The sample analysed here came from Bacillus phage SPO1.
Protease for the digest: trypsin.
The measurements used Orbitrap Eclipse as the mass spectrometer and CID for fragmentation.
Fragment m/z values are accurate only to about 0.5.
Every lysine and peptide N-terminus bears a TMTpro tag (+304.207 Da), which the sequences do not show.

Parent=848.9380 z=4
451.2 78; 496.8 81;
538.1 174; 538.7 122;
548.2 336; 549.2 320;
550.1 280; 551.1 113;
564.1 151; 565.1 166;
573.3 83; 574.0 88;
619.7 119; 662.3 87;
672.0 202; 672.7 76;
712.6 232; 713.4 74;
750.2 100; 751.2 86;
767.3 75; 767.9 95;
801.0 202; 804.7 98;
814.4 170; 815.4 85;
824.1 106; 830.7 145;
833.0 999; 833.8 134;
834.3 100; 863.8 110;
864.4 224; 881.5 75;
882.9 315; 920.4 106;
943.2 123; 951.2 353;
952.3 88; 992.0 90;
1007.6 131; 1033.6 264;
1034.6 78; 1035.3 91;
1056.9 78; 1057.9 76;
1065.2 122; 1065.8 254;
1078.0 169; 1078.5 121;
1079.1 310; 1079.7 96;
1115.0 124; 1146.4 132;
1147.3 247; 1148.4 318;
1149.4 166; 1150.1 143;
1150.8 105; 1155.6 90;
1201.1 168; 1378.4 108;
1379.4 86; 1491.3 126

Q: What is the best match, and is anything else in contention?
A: STAADNQTAVDIHVLQGERPM(ox)SADNK
Probability correct: 0.99

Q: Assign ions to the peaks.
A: 451.2 (y1) | 548.2 (y2-NH3) | 564.1 (b3) | 565.1 (y2) | 619.7 (y8^2) | 662.3 (y3-H2O) | 750.2 (b5) | 767.3 (y18^3) | 864.4 (b14^2 or b6) | 882.9 (y13^2) | 951.2 (y14^2) | 1065.8 (y16^2) | 1078.0 (b18^2) | 1115.0 (y17^2) | 1146.4 (b9-H2O) | 1150.8 (y18^2) | 1201.1 (y19^2) | 1378.4 (b11)

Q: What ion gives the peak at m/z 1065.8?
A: The ion y16^2 accounts for m/z 1065.8: the last 16 residues (DIHVLQGERPMSADNK), charge 2+.

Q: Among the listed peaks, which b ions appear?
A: b3, b5, b11 and b18.

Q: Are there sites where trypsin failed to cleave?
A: Missed cleavages: none.

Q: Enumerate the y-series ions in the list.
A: y1, y2, y8, y13, y14, y16, y17, y18 and y19.